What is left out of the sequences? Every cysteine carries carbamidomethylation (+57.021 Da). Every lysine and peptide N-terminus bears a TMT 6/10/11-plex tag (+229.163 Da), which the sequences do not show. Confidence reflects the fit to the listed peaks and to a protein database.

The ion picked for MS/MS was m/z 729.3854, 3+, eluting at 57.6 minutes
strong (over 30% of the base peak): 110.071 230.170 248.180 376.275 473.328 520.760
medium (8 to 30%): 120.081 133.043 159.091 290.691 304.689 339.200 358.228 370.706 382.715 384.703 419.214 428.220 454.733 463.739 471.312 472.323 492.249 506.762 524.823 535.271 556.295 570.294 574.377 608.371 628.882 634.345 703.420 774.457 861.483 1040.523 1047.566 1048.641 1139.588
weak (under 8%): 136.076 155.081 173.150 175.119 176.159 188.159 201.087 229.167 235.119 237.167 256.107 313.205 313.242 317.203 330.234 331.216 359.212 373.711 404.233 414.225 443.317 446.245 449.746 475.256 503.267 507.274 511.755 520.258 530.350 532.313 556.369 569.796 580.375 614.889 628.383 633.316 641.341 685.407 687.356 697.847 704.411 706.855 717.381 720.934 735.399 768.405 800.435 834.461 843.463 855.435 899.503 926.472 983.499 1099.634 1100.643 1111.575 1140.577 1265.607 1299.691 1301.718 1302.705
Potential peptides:
- QIHCSAGGVWSAETPK | almost certain, 99%
Modifications: only the fixed ones
Theoretical neutral mass: 2185.1356 Da
Precursor mass error: -0.5 ppm
Explained intensity: 63%
Protein's organism: Bos taurus
Matched peaks:
- y1, 376.275
- y2, 473.328
- y2^2, 237.167
- y3, 574.377
- y4, 703.420
- y5, 774.457
- y6, 861.483
- y7, 1047.566
- b1, 358.228
- b2, 471.312
- b3, 608.371
- b3^2, 304.689
- b4, 768.405
- b4^2, 384.703
- b5, 855.435
- b5^2, 428.220
- b6, 926.472
- b6^2, 463.739
- b7, 983.499
- b7^2, 492.249
- b8, 1040.523
- b8^2, 520.760
- b9, 1139.588
- b9^2, 570.294
- b11^2, 706.855
- y3-18, 556.369
- y4-18, 685.407
- b5-18^2, 419.214
- b6-18^2, 454.733
- b8-18^2, 511.755
- b11-18^2, 697.847
- a1, 330.234
- a2, 443.317
- a3, 580.375
- internal AE, 201.087
- immonium H, 110.071
- immonium C(cam), 133.043
- immonium W, 159.091
- cleaved tag, 230.170

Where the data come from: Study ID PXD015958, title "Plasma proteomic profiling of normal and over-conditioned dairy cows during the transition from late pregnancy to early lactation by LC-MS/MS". The specimen is from Bos taurus. Protease used: trypsin. The experiment used Q Exactive Plus as its mass spectrometer.